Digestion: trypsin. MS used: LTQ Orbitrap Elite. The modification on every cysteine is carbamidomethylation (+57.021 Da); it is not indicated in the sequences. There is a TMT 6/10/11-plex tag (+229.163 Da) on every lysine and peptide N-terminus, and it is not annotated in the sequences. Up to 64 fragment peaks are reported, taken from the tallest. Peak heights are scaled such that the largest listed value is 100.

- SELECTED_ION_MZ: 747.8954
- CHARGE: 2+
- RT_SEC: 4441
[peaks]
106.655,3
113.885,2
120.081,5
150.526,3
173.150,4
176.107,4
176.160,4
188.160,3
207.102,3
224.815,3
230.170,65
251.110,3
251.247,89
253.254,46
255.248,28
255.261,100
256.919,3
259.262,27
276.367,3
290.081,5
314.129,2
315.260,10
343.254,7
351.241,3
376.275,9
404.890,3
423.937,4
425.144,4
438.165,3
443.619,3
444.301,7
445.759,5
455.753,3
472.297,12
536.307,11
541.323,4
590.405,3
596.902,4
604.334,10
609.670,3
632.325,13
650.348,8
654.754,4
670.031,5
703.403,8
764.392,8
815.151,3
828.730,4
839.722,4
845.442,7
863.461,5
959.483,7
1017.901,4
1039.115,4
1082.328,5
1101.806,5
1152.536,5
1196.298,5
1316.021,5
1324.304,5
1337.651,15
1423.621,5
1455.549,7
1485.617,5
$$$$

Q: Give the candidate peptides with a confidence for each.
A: IECVNNCK
Match confidence: 99%

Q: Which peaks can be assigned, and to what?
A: 230.170 [tag ion], 315.260 [a1], 343.254 [b1], 376.275 [y1], 444.301 [a2], 472.297 [b2], 536.307 [y2], 604.334 [a3], 632.325 [b3], 650.348 [y3], 764.392 [y4], 845.442 [b5], 863.461 [y5], 959.483 [b6], 1152.536 [y7]